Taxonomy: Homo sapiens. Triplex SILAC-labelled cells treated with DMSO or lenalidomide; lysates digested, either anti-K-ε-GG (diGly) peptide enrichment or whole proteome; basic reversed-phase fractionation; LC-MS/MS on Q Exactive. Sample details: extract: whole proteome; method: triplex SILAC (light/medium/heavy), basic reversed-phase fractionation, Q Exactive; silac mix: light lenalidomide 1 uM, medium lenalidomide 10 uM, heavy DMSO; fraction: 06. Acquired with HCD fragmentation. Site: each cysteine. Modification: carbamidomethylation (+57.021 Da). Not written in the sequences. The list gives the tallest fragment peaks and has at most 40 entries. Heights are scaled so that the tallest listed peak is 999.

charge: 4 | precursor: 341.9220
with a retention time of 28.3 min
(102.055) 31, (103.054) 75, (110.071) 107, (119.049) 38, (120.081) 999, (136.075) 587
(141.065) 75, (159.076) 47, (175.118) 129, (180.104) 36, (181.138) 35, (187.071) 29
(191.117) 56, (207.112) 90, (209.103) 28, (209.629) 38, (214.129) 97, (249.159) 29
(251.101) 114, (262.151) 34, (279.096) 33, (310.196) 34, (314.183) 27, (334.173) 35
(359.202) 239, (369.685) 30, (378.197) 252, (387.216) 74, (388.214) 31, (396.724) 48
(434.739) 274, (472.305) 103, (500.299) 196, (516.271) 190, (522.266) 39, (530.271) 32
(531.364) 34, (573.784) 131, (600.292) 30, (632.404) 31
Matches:
1. FADYLAHESRR | 0.99
Calculated mass: 1363.6633 Da | Error: -3.2 ppm | Bonds covered: 6 of 10 | Source protein: Coatomer subunit epsilon (COPE, O14579) | Protein positions: 87-97 | Organism: Homo sapiens | Observed mass: 1363.659 Da | Order not fixed by the main ion series: F1-A2, A6-E8, S9-R10
Assigned peaks: F immonium (120.081), Y immonium (136.075), y7(2+) (434.739), y6(2+) (378.197), y8(2+) (516.271), y9(2+) (573.784), y1 (175.118), internal DY-28 (251.101), H immonium (110.071), a2 (191.117), internal AD-28 (159.076), y3(2+) (209.629), internal DY (279.096), y4-17 (530.271), E immonium (102.055), y10-18(2+) (600.292), y6-17(2+) (369.685), internal AD (187.071), internal AH (209.103)